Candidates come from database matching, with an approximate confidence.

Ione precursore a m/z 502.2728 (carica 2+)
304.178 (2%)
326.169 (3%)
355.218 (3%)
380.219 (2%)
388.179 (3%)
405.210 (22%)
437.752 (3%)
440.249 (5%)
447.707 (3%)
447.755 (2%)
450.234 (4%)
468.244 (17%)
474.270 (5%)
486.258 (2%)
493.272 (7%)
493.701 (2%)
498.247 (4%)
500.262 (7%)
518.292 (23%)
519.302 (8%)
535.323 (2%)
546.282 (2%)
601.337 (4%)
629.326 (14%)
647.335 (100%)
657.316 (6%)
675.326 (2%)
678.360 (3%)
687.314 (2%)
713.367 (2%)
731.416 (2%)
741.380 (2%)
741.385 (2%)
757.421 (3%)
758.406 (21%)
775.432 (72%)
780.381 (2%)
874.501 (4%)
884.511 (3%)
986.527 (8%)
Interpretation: EVKELTER 0.99
Calculated monoisotopic mass: 1002.5346 Da; Precursor mass error: -3.5 ppm; Share of listed intensity explained: 76%; Bonds covered: 5 of 7; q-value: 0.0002; Residues whose order the peaks leave open: T6-R8
Identified fragments: 405.210 is y3; 518.292 is y4; 647.335 is y5; 775.432 is y6; 874.501 is y7; 437.752 is y7^2; 486.258 is b4; 388.179 is y3-NH3; 629.326 is y5-H2O; 757.421 is y6-H2O; 758.406 is y6-NH3; 468.244 is b4-H2O; 493.272 is precursor-H2O^2

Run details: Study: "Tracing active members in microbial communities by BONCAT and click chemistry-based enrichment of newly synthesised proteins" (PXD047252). Species listed for the study: Saccharomyces cerevisiae and Escherichia coli str. K-12 substr. W3110. Peptides were produced with trypsin as the protease. The mass spectrometer used for acquisition was Bruker Daltonics timsTOF series.